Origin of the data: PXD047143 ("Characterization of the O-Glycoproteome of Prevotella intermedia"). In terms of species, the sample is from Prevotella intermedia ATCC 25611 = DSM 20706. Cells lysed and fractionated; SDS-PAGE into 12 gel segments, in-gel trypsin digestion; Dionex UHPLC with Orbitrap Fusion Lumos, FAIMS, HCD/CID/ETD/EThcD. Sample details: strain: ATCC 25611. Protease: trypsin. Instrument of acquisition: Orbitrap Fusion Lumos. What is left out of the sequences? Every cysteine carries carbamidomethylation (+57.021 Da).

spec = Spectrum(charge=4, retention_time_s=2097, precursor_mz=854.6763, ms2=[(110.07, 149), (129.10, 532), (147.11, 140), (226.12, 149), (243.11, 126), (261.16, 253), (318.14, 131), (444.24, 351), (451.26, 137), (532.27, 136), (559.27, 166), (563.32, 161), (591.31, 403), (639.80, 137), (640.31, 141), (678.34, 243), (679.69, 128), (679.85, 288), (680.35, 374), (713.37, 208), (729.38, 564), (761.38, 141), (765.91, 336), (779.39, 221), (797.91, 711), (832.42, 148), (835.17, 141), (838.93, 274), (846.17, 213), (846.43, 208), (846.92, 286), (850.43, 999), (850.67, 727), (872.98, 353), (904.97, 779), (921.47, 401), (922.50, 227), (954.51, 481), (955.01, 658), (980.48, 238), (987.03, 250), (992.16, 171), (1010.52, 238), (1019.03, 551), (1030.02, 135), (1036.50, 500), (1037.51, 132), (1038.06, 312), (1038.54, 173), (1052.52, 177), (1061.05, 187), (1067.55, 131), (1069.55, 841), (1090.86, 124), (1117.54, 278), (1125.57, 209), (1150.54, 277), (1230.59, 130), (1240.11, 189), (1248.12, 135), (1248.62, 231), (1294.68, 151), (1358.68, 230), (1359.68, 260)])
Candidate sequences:
1) KSEVFSTAADNQTEVTIHVLQGERPM[+15.9949]AAQNK, 99%
Error: -2.2 ppm
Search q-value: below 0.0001
From protein: Chaperone protein DnaK (dnaK, A0A2G8I9B2)
Labelled peaks:
147.11: y1
261.16: y2
1117.54: y10
559.27: y10 2+
1358.68: y12
679.85: y12 2+
729.38: y13 2+
797.91: y14 2+
532.27: y14 3+
904.97: y16 2+
954.51: y17 2+
1019.03: y18 2+
679.69: y18 3+
1069.55: y19 2+
713.37: y19 3+
1248.12: y22 2+
832.42: y22 3+
444.24: b4
591.31: b5
678.34: b6
779.39: b7
850.43: b8
921.47: b9
1036.50: b10
1150.54: b11
639.80: b12 2+
1052.52: b29 3+
129.10: y1-H2O
1294.68: y12-CH4SO
765.91: y14-CH4SO 2+
872.98: y16-CH4SO 2+
922.50: y17-CH4SO 2+
987.03: y18-CH4SO 2+
1010.52: y18-NH3 2+
1061.05: y19-NH3 2+
761.38: b7-H2O
563.32: a5
243.11: internal NQ
451.26: internal VTIH
110.07: imm(H)
640.31: b12 2+ isotope
680.35: y12 2+ isotope
955.01: y17 2+ isotope
1248.62: y22 2+ isotope
1359.68: y12 isotope